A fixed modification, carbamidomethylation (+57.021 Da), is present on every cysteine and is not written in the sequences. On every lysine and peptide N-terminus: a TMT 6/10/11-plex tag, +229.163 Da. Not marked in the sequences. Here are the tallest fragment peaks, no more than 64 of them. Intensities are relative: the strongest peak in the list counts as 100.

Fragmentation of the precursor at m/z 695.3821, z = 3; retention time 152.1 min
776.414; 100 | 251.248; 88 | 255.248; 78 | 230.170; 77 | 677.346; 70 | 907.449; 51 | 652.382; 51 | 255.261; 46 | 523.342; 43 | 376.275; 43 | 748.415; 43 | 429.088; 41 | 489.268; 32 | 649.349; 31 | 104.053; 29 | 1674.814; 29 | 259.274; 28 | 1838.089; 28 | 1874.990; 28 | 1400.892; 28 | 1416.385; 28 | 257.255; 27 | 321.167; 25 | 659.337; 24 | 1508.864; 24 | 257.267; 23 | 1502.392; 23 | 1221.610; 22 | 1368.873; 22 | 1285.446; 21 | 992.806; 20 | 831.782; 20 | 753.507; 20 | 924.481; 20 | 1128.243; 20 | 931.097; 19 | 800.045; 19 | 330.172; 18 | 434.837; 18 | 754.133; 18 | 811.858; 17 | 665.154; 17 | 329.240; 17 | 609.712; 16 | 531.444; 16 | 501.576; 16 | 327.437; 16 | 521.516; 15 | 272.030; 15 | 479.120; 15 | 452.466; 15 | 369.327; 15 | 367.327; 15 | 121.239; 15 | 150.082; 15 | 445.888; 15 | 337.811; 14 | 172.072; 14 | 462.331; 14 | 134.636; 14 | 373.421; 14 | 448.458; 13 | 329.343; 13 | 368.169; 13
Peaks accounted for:
  376.28 y1 +K
  523.34 y2 +F
  652.38 y3 +E
  329.24 b1 +V
  489.27 b2 +C
  677.35 b4 +ST
  776.41 b5 +V
  907.45 b6 +M
  659.34 b4-H2O
  649.35 a4
  748.42 a5
  104.05 imm M
  230.17 intact tag
Rank 1: VCSTVMQLGNIEFK (prob. 0.99)
Modified residues: only the fixed ones | Backbone bonds with an ion: 8 of 13 | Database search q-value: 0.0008 | Protein match: Myosin, heavy chain 11a, smooth muscle (A0A3Q2CT38) | Organism: Cyprinodon variegatus | Observed mass: 2083.124 Da

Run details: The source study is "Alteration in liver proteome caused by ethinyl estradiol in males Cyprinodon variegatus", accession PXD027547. Sample source (organism): Cyprinodon variegatus. Sample conditions: run type: fraction series; material: liver; sex: male; TMT mix: 5 ethinyl estradiol 100 ng/L pools and 5 solvent control (DMSO) pools; time: 7 days exposure. Digestion protease: trypsin. The data come from LTQ Orbitrap Elite.